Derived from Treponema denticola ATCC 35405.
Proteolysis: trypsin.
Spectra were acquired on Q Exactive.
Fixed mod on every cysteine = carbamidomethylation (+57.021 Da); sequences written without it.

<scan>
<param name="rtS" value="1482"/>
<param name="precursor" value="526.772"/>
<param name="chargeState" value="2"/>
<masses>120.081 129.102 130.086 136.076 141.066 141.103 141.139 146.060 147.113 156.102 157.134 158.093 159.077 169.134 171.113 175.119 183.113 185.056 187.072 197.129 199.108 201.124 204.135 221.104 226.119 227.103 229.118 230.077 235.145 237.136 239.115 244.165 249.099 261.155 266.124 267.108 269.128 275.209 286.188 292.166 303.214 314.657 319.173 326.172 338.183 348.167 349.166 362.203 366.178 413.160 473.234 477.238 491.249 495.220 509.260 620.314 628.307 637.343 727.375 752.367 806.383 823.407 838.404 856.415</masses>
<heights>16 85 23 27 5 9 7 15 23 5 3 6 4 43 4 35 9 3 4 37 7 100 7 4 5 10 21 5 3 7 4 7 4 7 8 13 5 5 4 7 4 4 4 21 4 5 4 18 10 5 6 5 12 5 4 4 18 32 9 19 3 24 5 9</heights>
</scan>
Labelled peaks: 147.113 (y1), 204.135 (y2), 261.155 (y3), 362.203 (y4), 491.249 (y5), 628.307 (y6), 314.657 (y6^2), 727.375 (y7), 856.415 (y8), 197.129 (b2), 326.172 (b3), 129.102 (y1-H2O), 130.086 (y1-NH3), 473.234 (y5-H2O), 838.404 (y8-H2O), 169.134 (a2), 348.167 (EVH-H2O internal), 366.178 (EVH internal), 495.220 (EVHE internal)
Peptide matches: {"[+26.0157]-VAEVHETGGK": "moderate, 75%", "anything else": "very weak, 25%"}
Precursor neutral mass: 1051.529 Da